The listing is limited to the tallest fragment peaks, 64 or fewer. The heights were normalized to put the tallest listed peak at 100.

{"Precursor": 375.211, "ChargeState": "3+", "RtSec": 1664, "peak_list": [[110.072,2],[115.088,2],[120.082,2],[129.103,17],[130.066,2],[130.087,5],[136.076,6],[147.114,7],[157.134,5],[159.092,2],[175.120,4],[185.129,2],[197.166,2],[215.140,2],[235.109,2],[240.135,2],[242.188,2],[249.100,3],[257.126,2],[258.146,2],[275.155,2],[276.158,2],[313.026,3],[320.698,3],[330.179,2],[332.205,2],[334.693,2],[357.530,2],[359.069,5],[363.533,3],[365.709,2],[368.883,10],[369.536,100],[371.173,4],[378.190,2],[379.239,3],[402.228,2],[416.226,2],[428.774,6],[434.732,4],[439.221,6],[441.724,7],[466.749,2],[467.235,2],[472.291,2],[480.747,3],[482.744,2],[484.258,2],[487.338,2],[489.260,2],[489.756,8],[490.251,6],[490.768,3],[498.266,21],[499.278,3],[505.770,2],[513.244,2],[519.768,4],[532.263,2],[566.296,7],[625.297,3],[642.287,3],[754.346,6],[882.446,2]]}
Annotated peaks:
m/z 147.114: y_1 +K
m/z 276.158: y_2 +E
m/z 439.221: y_3 +Y
m/z 625.297: y_4 +W
m/z 754.346: y_5 +E
m/z 882.446: y_6 +K
m/z 441.724: y_6(2+)
m/z 498.266: y_7(2+) +I
m/z 242.188: b_2 +KI
m/z 489.260: b_7(2+)
m/z 129.103: y_1-18
m/z 130.087: y_1-17
m/z 258.146: y_2-18
m/z 130.066: y_2-17(2+)
m/z 489.756: y_7-17(2+)
m/z 334.693: b_5-17(2+)
m/z 416.226: b_6-17(2+)
m/z 480.747: b_7-17(2+)
m/z 369.536: parent-17(3+)
m/z 136.076: Y immonium
m/z 159.092: W immonium
Peptide: KIKEWYEK
Posterior probability: 0.99
Not ruled out: nothing close
Modifications: none
Theoretical neutral mass: 1122.6073 Da
Intensity explained: 62%
Protein match: Keratin, type I cytoskeletal 10 (KRT10, P13645)
Residues: 177-184
Species: Homo sapiens
Measured neutral mass: 1122.611 Da
Order taken from the database: none

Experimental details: Source organism: Homo sapiens. The peptide ions were fragmented by HCD.